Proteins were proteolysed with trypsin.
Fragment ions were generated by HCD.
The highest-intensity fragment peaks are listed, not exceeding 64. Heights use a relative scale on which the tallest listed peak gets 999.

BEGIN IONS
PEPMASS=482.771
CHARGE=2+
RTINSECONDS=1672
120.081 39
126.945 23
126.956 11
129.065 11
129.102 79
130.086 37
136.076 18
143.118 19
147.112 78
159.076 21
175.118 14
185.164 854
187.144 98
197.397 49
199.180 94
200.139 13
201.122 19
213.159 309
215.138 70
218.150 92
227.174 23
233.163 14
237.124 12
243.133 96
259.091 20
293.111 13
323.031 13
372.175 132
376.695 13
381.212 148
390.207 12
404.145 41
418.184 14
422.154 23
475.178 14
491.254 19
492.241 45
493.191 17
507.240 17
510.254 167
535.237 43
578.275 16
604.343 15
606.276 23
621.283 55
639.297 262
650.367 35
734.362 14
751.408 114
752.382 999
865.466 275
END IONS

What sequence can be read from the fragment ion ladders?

A precursor at m/z 482.771 with charge 2+ means a neutral mass of 963.527 Da.

y ions, from the C-terminus, starting at water plus a proton (19.018):
y1 147.112: +128.094 = K
y2 218.150: +71.038 = A
y3 381.212: +163.062 = Y
y4 510.254: +129.042 = E
y5 639.297: +129.043 = E
y6 752.382: +113.085 = L/I
y7 865.466: +113.084 = L/I
MH+ minus the last y ion: 99.07 = V

Match: VLLEEYAK, calculated mass 963.528 Da. The steps do not tell L from I, so the letters chosen there are not shown by the ladders.

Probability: 0.99
Marked peaks: 752.382 = y6, 185.164 = a2, 213.159 = b2, 865.466 = y7, 639.297 = y5, 510.254 = y4, 381.212 = y3, 372.175 = int(LEE), 243.133 = int(LE), 199.180 = int(LL-CO), 218.150 = y2, 129.102 = y1-H2O, 147.112 = y1, 215.138 = int(LE-CO), 621.283 = y5-H2O, 492.241 = y4-H2O, 535.237 = int(LEEY), 404.145 = int(EEY-H2O), 130.086 = y1-NH3, 422.154 = int(EEY), 227.174 = int(LL), 259.091 = int(EE), 201.122 = y2-NH3, 136.076 = imm Y, 493.191 = int(EEYA), 376.695 = y6++, 293.111 = int(EY), 200.139 = y2-H2O